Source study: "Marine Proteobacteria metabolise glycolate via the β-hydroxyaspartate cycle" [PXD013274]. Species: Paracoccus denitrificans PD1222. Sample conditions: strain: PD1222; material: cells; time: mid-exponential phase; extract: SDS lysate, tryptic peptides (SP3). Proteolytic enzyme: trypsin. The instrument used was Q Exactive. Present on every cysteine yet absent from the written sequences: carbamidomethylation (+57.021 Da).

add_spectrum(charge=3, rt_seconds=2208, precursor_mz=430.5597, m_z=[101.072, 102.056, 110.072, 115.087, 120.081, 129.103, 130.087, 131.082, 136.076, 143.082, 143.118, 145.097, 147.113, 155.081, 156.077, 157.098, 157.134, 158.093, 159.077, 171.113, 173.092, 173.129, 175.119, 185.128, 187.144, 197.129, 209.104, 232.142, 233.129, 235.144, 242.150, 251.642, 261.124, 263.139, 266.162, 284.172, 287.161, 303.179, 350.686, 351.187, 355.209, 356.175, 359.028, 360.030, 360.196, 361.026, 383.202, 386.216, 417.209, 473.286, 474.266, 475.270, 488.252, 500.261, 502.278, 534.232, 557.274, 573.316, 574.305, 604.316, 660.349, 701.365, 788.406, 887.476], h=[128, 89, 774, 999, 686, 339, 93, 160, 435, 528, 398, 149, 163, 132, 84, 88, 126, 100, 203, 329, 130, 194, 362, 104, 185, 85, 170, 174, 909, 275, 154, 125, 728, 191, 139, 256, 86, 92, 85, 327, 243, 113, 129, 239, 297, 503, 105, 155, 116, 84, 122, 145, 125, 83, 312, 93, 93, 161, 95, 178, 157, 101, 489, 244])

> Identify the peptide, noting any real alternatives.
AAPYVGASAFAHK
Conf.: high

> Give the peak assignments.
{"115.09": "a2", "110.07": "immonium H", "120.08": "immonium F", "143.08": "b2", "136.08": "immonium Y", "129.10": "y1-H2O", "502.28": "y4", "360.20": "int PYV", "284.17": "y2", "887.48": "y9", "355.21": "y3", "147.11": "y1", "573.32": "y5", "660.35": "y6", "266.16": "y2-H2O", "488.25": "int PYVGA", "251.64": "y4^2", "356.18": "int FAH", "383.20": "y11^3", "574.31": "y11^2", "130.09": "y1-NH3", "287.16": "y5^2"}